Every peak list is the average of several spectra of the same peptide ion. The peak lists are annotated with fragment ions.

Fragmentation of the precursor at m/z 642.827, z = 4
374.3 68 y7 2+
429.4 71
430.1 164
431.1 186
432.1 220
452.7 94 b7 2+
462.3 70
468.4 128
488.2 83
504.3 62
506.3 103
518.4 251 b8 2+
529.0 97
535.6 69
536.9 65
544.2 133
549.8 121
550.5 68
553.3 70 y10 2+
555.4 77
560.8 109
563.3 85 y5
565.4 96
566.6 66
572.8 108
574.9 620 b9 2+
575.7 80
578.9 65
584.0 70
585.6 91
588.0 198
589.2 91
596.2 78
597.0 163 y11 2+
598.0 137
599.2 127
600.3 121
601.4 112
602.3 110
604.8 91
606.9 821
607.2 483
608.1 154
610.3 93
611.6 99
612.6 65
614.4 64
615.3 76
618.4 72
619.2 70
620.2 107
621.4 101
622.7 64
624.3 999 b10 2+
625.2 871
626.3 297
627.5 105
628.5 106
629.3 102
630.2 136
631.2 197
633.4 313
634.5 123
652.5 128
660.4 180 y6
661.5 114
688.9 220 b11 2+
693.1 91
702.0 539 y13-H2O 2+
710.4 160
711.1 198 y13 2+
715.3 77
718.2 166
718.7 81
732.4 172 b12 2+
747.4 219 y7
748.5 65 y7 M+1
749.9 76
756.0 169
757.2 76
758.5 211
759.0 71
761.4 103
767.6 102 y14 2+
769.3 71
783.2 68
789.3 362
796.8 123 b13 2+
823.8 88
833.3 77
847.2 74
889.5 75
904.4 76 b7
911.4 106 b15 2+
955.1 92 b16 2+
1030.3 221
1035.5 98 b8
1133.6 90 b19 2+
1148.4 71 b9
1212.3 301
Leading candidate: FDHPFIFMIVESETQSPLFVGK
Reliability: 99%
Mods: none; Formula: C122H178N26O33S; Calculated monoisotopic mass: 2567.2770 Da; Intensity explained: 30%; From protein: Alpha-1-antiproteinase (Serpina1, P17475); Residues: 384-405; Species: Rattus norvegicus

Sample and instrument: Sample: Rattus norvegicus. Peptide fragmentation: CID. Fragment tolerance: 0.5 m/z.